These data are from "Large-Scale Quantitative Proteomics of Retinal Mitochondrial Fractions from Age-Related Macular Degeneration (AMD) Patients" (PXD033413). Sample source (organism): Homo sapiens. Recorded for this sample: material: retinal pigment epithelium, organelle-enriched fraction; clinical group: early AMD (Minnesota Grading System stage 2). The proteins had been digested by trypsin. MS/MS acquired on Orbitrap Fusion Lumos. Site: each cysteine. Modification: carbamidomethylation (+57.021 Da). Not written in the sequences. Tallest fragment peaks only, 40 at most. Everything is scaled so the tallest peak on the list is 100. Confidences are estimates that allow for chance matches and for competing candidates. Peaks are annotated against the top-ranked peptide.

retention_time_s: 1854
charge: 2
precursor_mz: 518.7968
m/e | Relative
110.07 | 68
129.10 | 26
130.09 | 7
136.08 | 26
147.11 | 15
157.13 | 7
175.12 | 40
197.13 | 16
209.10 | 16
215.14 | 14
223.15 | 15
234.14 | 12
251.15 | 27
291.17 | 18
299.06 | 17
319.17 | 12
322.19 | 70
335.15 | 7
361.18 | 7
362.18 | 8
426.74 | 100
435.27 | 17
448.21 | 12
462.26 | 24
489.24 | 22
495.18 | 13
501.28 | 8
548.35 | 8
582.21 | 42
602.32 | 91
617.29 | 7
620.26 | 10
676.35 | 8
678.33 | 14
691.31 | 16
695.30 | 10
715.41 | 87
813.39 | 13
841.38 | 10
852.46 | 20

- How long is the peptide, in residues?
  Peptide length = 9 residues.

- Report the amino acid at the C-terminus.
  It is arginine (R).

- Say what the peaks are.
  m/z 175.12: y1
m/z 361.18: y3
m/z 489.24: y4
m/z 602.32: y5
m/z 715.41: y6
m/z 852.46: y7
m/z 426.74: y7 2+
m/z 462.26: y8 2+
m/z 322.19: b3
m/z 435.27: b4
m/z 548.35: b5
m/z 157.13: a2
m/z 209.10: AH internal
m/z 223.15: HL-CO internal
m/z 251.15: HL internal
m/z 110.07: immonium H

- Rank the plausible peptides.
  1. LAHLLQADR (prob. 0.99)

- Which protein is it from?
  Cone cGMP-specific 3',5'-cyclic phosphodiesterase subunit alpha' (PDE6C, P51160), residues 87 to 95.

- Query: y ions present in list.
  y1, y3, y4, y5, y6, y7 and y8.